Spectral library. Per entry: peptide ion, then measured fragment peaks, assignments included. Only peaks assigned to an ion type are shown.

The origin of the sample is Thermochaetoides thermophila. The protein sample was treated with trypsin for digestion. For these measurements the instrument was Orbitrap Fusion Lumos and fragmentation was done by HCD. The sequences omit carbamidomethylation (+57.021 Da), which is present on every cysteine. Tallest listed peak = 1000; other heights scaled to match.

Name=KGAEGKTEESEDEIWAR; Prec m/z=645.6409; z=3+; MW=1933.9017
#1 mz:186.123 h:254 ion:b2
#2 mz:189.087 h:83 ion:int ES-28
#3 mz:203.102 h:62 ion:int TE-28
#4 mz:217.081 h:155 ion:int ES
#5 mz:231.097 h:179 ion:int TE
#6 mz:245.076 h:78 ion:int ED
#7 mz:246.156 h:274 ion:y2
#8 mz:257.160 h:66 ion:b3
#9 mz:386.202 h:143 ion:b4
#10 mz:401.208 h:105 ion:b8^2
#11 mz:425.212 h:90 ion:b5-18
#12 mz:432.235 h:951 ion:y3
#13 mz:443.221 h:156 ion:b5
#14 mz:457.218 h:78 ion:b9-17^2
#15 mz:465.728 h:149 ion:b9^2
#16 mz:509.244 h:99 ion:b10^2
#17 mz:545.319 h:613 ion:y4
#18 mz:564.761 h:65 ion:b11-18^2
#19 mz:571.319 h:227 ion:b6
#20 mz:573.768 h:91 ion:b11^2
#21 mz:622.273 h:74 ion:b12-18^2
#22 mz:631.281 h:258 ion:b12^2
#23 mz:639.637 h:277 ion:precursor-18^3
#24 mz:639.968 h:783 ion:precursor-17^3
#25 mz:656.354 h:85 ion:y5-18
#26 mz:674.362 h:572 ion:y5
#27 mz:686.795 h:81 ion:b13-18^2
#28 mz:687.289 h:83 ion:b13-17^2
#29 mz:695.801 h:227 ion:b13^2
#30 mz:743.832 h:63 ion:b14-17^2
#31 mz:752.343 h:145 ion:b14^2
#32 mz:775.356 h:174 ion:y13^2
#33 mz:775.862 h:186 ion:y13^2 iso1
#34 mz:783.398 h:76 ion:b8-18
#35 mz:789.388 h:976 ion:y6
#36 mz:801.404 h:88 ion:b8
#37 mz:830.874 h:76 ion:y14-18^2
#38 mz:839.881 h:106 ion:y14^2
#39 mz:875.398 h:236 ion:y15^2
#40 mz:894.904 h:267 ion:y16-18^2
#41 mz:900.417 h:72 ion:y7-18
#42 mz:903.909 h:822 ion:y16^2
#43 mz:918.430 h:538 ion:y7
#44 mz:930.452 h:89 ion:b9
#45 mz:987.453 h:86 ion:y8-18
#46 mz:999.475 h:67 ion:b10-18
#47 mz:1005.462 h:1000 ion:y8
#48 mz:1116.493 h:174 ion:y9-18
#49 mz:1134.501 h:381 ion:y9
#50 mz:1263.543 h:279 ion:y10
#51 mz:1346.575 h:88 ion:y11-18
#52 mz:1364.594 h:319 ion:y11
Confidence: high, 99%

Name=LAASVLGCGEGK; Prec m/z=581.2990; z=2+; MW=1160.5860
#1 mz:185.128 h:731 ion:b2
#2 mz:204.134 h:126 ion:y2
#3 mz:256.164 h:136 ion:b3
#4 mz:325.186 h:154 ion:b4-18
#5 mz:343.197 h:82 ion:b4
#6 mz:371.229 h:53 ion:int ASVL
#7 mz:390.197 h:165 ion:y4
#8 mz:424.257 h:129 ion:b5-18
#9 mz:442.264 h:65 ion:b5
#10 mz:550.229 h:113 ion:y5
#11 mz:607.250 h:986 ion:y6
#12 mz:720.334 h:1000 ion:y7
#13 mz:819.401 h:276 ion:y8
#14 mz:906.434 h:509 ion:y9
#15 mz:959.459 h:80 ion:y10-18
#16 mz:977.471 h:929 ion:y10
#17 mz:1048.510 h:332 ion:y11
Confidence: high, 99%

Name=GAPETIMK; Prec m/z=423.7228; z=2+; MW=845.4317
#1 mz:260.143 h:27 ion:y2-18
#2 mz:278.153 h:214 ion:y2
#3 mz:310.140 h:205 ion:int PET-18
#4 mz:326.171 h:50 ion:int ETI-18
#5 mz:328.150 h:278 ion:int PET
#6 mz:344.181 h:39 ion:int ETI
#7 mz:350.689 h:77 ion:y6-18^2
#8 mz:359.694 h:1000 ion:y6^2
#9 mz:391.237 h:64 ion:y3
#10 mz:441.234 h:184 ion:int PETI
#11 mz:492.285 h:299 ion:y4
#12 mz:572.276 h:36 ion:int PETIM
#13 mz:603.318 h:61 ion:y5-18
#14 mz:621.327 h:366 ion:y5
#15 mz:718.380 h:401 ion:y6
Confidence: high, 99%